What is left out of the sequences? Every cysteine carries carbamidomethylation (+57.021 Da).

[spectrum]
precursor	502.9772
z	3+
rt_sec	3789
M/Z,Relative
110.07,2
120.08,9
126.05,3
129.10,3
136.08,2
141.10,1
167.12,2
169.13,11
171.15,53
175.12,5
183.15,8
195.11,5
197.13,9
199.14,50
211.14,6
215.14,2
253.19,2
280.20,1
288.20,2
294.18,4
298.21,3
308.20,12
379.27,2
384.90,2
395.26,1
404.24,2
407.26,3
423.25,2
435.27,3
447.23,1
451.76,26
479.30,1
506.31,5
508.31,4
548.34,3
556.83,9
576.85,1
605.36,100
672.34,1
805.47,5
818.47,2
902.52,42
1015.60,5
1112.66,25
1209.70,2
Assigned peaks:
y1	175.12
y2	288.20
y3	435.27
y4	506.31
y6	805.47
y7	902.52
y7²⁺	451.76
y8	1015.60
y8²⁺	508.31
y9	1112.66
y9²⁺	556.83
y10	1209.70
y10²⁺	605.36
b2	199.14
b3	298.21
b4	395.26
b3-H2O	280.20
a2	171.15
int(PP-CO)	167.12
int(VP-CO)	169.13
int(PL-CO)	183.15
int(PP)	195.11
int(VP)	197.13
int(PL)	211.14
int(VPP)	294.18
int(PPL)	308.20
int(VPPL)	407.26
F immonium	120.08
Possible identities:
1. VVVPPLPGK[GG]AFLR (99%)
Elemental formula: C72H119N19O16
Error: +1.0 ppm
Explained intensity: 93%
Cleavages seen: 10 of 12
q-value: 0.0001
Observed mass: 1505.910 Da
Stretches of unproven order: G8-K9

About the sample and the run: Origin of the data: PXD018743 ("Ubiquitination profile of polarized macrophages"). The sample was sourced from Mus musculus. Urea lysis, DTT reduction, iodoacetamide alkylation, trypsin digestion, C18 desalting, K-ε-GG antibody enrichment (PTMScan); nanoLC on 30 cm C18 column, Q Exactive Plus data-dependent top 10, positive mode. Sample details: material: macrophages; treatment: interleukin-4; extract: K-ε-GG ubiquitin remnant peptide enrichment. The protein sample was treated with trypsin for digestion. Fragmentation | HCD.